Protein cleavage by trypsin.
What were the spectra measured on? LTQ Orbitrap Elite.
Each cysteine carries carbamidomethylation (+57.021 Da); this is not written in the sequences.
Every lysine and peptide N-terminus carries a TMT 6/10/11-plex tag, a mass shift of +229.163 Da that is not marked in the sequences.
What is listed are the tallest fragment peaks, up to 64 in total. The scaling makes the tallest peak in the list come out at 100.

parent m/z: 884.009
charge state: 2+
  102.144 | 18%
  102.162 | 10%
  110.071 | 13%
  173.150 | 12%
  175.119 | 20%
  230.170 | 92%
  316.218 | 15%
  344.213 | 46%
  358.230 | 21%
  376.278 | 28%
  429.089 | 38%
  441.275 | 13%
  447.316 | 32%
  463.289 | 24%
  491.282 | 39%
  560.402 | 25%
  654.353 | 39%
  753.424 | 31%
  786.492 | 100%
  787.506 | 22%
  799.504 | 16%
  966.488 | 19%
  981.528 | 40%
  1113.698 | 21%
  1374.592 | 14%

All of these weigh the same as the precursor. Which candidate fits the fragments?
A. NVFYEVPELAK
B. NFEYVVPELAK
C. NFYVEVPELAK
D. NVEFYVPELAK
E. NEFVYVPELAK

Option C, NFYVEVPELAK. A count of matched b and y ions gives 7 for A, 7 for B, 9 for C, 6 for D and 6 for E.

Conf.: 99%
Explained peaks: 230.170 is whole tag, 316.218 is a1, 344.213 is b1, 376.278 is y1, 447.316 is y2, 463.289 is a2, 491.282 is b2, 560.402 is y3, 654.353 is b3, 753.424 is b4, 786.492 is y5, 981.528 is b6, 1113.698 is y8